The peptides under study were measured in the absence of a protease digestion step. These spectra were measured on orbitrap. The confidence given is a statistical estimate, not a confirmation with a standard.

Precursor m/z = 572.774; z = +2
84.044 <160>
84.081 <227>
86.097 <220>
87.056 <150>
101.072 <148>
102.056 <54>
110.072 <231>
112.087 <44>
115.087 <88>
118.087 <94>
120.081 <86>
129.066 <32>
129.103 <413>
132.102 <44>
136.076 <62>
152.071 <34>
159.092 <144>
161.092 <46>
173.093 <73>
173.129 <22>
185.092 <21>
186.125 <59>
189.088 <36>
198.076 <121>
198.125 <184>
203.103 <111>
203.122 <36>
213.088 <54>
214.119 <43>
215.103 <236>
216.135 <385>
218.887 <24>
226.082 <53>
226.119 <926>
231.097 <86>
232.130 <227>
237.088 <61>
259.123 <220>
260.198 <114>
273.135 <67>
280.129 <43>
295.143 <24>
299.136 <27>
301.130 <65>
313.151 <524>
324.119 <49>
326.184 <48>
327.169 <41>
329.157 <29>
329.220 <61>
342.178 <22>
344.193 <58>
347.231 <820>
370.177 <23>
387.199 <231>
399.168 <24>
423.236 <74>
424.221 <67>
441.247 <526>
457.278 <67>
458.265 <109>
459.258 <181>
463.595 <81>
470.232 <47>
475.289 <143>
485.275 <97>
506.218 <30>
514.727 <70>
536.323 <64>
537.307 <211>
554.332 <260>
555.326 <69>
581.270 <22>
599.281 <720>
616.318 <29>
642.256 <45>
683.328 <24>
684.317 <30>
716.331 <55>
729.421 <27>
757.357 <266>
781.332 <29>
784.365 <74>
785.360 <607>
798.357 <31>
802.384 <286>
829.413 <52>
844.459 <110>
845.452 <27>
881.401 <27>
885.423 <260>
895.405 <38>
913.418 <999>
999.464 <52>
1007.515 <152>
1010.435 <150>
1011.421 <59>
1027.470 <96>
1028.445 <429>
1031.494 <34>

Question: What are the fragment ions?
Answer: 118.087 = y1 +V; 232.130 = y2 +N; 231.097 = b2 +TE; 387.199 = b3 +R; 599.281 = b5 +PD; 785.360 = b6 +W; 913.418 = b7 +Q; 1027.470 = b8 +N; 214.119 = y2-18; 215.103 = y2-17; 342.178 = y3-18; 213.088 = b2-18; 370.177 = b3-17; 581.270 = b5-18; 895.405 = b7-18; 1010.435 = b8-17; 203.103 = a2; 885.423 = a7; 999.464 = a8; 399.168 = internal-PDW; 84.044 = E-18 immonium; 87.056 = N immonium; 101.072 = Q immonium; 102.056 = E immonium; 112.087 = R-17 immonium; 159.092 = W immonium

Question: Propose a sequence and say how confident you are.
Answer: TERPDWQNV
Estimated probability: 0.99